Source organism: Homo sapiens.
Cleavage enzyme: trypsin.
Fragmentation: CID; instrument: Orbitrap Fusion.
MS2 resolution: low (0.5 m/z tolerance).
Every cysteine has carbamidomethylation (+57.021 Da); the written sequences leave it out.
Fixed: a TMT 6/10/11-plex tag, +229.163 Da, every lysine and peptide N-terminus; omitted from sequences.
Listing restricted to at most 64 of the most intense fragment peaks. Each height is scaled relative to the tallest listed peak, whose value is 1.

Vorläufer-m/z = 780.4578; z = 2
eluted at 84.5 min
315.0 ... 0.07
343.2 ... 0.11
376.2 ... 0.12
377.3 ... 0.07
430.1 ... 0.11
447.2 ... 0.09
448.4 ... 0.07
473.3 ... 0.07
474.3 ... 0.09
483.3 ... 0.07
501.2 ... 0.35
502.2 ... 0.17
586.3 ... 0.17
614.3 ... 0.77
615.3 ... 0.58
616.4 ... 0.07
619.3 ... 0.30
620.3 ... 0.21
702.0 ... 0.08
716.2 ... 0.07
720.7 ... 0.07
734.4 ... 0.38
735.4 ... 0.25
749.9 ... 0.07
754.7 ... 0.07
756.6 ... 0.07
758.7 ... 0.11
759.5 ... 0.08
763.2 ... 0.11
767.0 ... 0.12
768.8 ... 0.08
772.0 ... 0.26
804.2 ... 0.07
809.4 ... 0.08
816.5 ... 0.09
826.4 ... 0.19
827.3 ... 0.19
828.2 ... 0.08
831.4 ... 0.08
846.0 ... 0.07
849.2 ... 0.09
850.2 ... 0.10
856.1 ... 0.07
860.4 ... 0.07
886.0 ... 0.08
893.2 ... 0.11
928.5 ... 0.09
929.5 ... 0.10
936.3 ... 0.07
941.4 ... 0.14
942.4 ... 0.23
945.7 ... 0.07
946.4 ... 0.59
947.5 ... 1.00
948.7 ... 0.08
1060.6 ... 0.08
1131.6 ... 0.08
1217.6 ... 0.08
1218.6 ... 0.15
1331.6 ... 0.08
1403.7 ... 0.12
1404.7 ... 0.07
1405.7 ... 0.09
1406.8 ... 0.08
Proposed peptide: LSAIPN[Deamidated]DTAAK
Chance of being right: 0.99
Close rivals: none
Mods: deamidation on N6 | Formula: C63[13C]8H120N14[15N]2O22 | Precursor mass error: +2.5 ppm | Matched intensity: 39% | Bonds covered: 8 of 10 | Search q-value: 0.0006 | Measured neutral mass: 1558.901 Da | Stretches of unproven order: P5-N6, T8-A9
Fragment ions:
a1 315.0
b1 343.2
y1 376.2
b2 430.1
y2 447.2
a3 473.3
b3-H2O 483.3
b3 501.2
a4 586.3
b4 614.3
y4 619.3
y5 734.4
b6-NH3 809.4
b6 826.4
y6-H2O 831.4
y7-NH3 929.5
b7 941.4
y7 946.4
y10 1217.6